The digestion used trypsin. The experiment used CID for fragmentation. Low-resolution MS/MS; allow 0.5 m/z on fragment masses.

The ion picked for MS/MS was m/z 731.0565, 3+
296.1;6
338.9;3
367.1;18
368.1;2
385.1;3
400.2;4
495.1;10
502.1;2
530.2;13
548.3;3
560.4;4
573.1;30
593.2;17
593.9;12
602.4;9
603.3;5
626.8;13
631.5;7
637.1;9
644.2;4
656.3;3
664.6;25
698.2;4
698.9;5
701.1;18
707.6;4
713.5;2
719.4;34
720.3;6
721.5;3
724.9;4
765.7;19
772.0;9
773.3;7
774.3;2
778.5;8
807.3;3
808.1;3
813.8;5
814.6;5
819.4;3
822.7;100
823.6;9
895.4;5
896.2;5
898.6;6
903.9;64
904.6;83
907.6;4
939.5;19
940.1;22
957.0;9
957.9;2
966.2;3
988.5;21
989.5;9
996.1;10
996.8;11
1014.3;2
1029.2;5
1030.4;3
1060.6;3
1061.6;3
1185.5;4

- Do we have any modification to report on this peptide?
  No, there is none to report.

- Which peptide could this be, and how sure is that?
  1. EALAYNEQQRPLFASLVNK, 99%

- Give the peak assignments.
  {"296.1": "b3-H2O", "367.1": "b4-H2O", "368.1": "b4-H2O isotope", "385.1": "b4", "495.1": "y9++", "530.2": "b5-H2O", "548.3": "b5", "560.4": "y5", "573.1": "y10++", "593.2": "b10-H2O++", "602.4": "b10++", "626.8": "y16+++", "631.5": "y6", "637.1": "y11++", "664.6": "y17+++", "701.1": "y12++", "707.6": "b12++", "765.7": "y13++", "772.0": "b13-H2O++", "773.3": "b7-H2O", "778.5": "y7", "822.7": "y14++", "903.9": "y15++", "939.5": "y16++", "957.0": "b17-H2O++", "966.2": "b17++", "988.5": "y9", "989.5": "y9 isotope", "996.1": "y17++"}

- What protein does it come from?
  Leucyl aminopeptidase (Aminopeptidase T) (SAMN02745229_00281, A0A1M5QEV9, Butyrivibrio fibrisolvens), residues 344 to 362.

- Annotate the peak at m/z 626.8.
  The peak at m/z 626.8 is the ion y16+++, which here means the last 16 residues (AYNEQQRPLFASLVNK), charge 3+.

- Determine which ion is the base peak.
  At m/z 822.7: y14++, corresponding to the last 14 residues (NEQQRPLFASLVNK), charge 2+.